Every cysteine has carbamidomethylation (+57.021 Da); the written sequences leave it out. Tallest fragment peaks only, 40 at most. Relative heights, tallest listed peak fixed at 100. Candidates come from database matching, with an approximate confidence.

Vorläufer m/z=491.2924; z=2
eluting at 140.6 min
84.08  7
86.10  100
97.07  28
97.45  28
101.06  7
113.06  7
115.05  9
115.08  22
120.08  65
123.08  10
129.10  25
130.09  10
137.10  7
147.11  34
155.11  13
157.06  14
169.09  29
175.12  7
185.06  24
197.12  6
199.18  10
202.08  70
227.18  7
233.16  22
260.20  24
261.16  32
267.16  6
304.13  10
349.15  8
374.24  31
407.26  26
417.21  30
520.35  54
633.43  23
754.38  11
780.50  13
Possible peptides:
- SNFIIFLK [firm, 99%]
Formula: C49H76N10O11 | Monoisotopic mass: 980.5695 Da | Share of listed intensity explained: 70% | Cleavages seen: 6 of 7 | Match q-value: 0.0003 | Taxon: Mus musculus | Neutral mass: 980.570 Da
Interpreted peaks: Imm-K-NH3 at 84.08; Imm-L/I at 86.10; Imm-F at 120.08; y1-H2O at 129.10; y1-NH3 at 130.09; y1 at 147.11; b2-NH3 at 185.06; internal II-CO at 199.18; b2 at 202.08; internal II at 227.18; internal FI-CO at 233.16; y2 at 260.20; internal FI at 261.16; b3 at 349.15; internal FII at 374.24; y3 at 407.26; y4 at 520.35; y5 at 633.43; y6 at 780.50

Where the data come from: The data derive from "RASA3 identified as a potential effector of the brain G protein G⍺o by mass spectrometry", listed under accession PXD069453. Derived from Mus musculus. Experimental condition: material: whole brain lysate immunoprecipitate; treatment: anti-Gαo IP, GDP; dose: 100 µM nucleotide; extract: gel plug in-gel tryptic digest. Digestion: trypsin. Spectrometer: Q Exactive Plus.